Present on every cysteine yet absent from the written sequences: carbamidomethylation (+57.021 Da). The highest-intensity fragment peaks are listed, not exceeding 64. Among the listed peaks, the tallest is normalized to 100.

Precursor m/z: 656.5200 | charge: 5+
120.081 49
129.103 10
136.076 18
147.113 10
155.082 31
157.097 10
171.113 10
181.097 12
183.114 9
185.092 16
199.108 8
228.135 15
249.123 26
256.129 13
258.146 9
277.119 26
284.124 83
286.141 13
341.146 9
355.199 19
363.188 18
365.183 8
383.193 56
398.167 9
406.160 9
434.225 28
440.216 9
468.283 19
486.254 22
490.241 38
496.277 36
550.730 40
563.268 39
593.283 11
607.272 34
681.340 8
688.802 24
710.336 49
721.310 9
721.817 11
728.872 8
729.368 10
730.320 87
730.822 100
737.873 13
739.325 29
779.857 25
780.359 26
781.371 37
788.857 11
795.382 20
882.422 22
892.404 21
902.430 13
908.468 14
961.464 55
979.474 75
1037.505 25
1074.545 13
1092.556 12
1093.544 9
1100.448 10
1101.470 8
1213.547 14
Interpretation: PSSSVMNMHEIYTVLNPGEVLPTAFEASEK isolated at M+1 [likely, 65%]; or PSSSVMNMHEIYTVLN(deam)PGEVLPTAFEASEK [long shot, 25%]
A deamidated peptide is hard to tell from a heavier isotope of the unmodified one.
Taxon: Homo sapiens | Neutral mass: 3277.564 Da (M+1 peak)
Marked peaks (first sequence):
147.11  y1
363.19  y3
434.23  y4
563.27  y5
710.34  y6
781.37  y7
882.42  y8
979.47  y9
490.24  y9^2
1092.56  y10
737.87  y14^2
185.09  b2
1100.45  b10
550.73  b10^2
607.27  b11^2
688.80  b12^2
739.33  b13^2
788.86  b14^2
902.43  b16^2
129.10  y1-18
258.15  y2-18
961.46  y9-18
1074.55  y10-18
728.87  y14-18^2
729.37  y14-17^2
341.15  b4-18
440.22  b5-18
730.32  b13-18^2
779.86  b14-18^2
157.10  a2
155.08  int PG
171.11  int PT-28
181.10  int PT-18
199.11  int PT
228.14  int LN
249.12  int FE-28
277.12  int FE
284.12  int PGE
286.14  int GEV
383.19  int PGEV
398.17  int NPGE
496.28  int PGEVL
120.08  imm(F)
136.08  imm(Y)
730.82  b13-18^2+i
780.36  b14-18^2+i

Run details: Species of origin: Homo sapiens. enzyme=trypsin. Dissociation method: HCD.